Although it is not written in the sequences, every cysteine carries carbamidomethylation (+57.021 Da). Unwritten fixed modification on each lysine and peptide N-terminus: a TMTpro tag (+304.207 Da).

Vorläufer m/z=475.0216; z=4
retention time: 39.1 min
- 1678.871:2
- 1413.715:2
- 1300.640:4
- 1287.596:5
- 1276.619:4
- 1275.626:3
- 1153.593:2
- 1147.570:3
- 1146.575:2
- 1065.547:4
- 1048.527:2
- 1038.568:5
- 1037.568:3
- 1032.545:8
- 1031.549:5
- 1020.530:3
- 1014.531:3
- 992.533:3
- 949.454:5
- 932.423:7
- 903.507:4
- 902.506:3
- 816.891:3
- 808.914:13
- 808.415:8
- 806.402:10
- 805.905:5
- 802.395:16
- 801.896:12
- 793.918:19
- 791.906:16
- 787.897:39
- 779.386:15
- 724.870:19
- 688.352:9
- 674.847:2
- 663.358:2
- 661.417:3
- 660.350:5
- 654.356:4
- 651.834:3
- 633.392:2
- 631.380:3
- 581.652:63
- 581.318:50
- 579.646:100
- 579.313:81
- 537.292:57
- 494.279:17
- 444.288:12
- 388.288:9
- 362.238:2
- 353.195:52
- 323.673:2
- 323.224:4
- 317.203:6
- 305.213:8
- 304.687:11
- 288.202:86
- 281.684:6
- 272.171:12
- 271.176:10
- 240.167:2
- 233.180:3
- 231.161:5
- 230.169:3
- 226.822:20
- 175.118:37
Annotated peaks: y1 +R = 175.118 | y2 +I = 288.202 | y8++ = 654.356 | b1++ +R = 231.161 | b3++ +ED = 353.195 | b5 +ED = 949.454 | b6 +V = 1048.527 | b7+++ +K = 494.279 | b8+++ +E = 537.292 | y2-NH3 = 271.176 | b3-NH3 = 688.352 | b5-NH3 = 932.423 | a6 = 1020.530 | int(VKE) = 661.417 | cleaved tag = 305.213
ID: REDEDVKEIR, probability 99%
PTMs: only the fixed ones | Chemical formula: C68[13C]14H139N19[15N]4O27 | Precursor mass error: +0.6 ppm | Intensity explained: 32% | Cleavages seen: 8 of 9 | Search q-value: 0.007 | Residues whose order the peaks leave open: E4-D5

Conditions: Proteins were digested with trypsin. Instrument: Orbitrap Fusion Lumos.